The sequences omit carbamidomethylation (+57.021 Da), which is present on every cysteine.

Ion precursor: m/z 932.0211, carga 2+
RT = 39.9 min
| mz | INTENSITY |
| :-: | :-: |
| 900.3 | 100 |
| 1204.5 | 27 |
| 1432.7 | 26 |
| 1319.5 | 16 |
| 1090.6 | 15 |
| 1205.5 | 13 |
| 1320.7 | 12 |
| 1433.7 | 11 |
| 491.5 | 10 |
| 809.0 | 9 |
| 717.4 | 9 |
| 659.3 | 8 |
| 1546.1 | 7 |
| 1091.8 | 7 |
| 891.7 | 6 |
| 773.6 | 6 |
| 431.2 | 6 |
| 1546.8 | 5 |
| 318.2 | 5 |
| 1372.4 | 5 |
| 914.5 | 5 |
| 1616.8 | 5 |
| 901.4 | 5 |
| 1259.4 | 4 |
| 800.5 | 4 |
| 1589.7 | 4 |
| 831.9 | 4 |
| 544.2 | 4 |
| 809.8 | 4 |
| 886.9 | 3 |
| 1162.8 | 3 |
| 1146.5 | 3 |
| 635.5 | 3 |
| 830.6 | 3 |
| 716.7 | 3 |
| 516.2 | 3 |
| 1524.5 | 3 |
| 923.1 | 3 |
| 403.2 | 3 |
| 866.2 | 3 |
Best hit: M(ox)VAILDNPYILITDKK [0.99]
Chemical formula: C85H143N19O25S
Calculated monoisotopic mass: 1862.0223 Da
Precursor error: +2.9 ppm
Matched intensity: 52%
Bond coverage: 9 of 15
Organism: Acetobacterium wieringae
Peak labels:
* 491.5 = y4
* 717.4 = y6
* 830.6 = y7
* 1090.6 = y9
* 1204.5 = y10
* 1319.5 = y11
* 1432.7 = y12
* 1616.8 = y14
* 809.0 = y14^2
* 318.2 = b3
* 431.2 = b4
* 544.2 = b5
* 659.3 = b6
* 1146.5 = b10
* 403.2 = a4
* 516.2 = a5
* 923.1 = precursor-H2O^2
* 1091.8 = y9 M+1
* 1205.5 = y10 M+1
* 1320.7 = y11 M+1
* 1433.7 = y12 M+1

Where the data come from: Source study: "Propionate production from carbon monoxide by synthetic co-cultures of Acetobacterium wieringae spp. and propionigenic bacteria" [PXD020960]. Species in the dataset: Acetobacterium wieringae and Anaerotignum neopropionicum DSM 3847. Sample details: strain: Acetobacterium wieringae strain JM + Anaerotignum neopropionicum DSM 3847; material: cell pellet; treatment: carbon monoxide with 20 mM acetate; medium: basal medium with 1 mM formate, 0.1 g/L yeast extract, 20 mM acetate, CO/N2/CO2 (50:30:20) headspace; time: day 4; extract: SDS lysate, in-gel trypsin digest; fraction: gel slice 1. Proteins were cut into peptides with trypsin. The spectra come from LTQ Orbitrap, and fragmentation was by CID. Fragment m/z values are accurate only to about 0.5.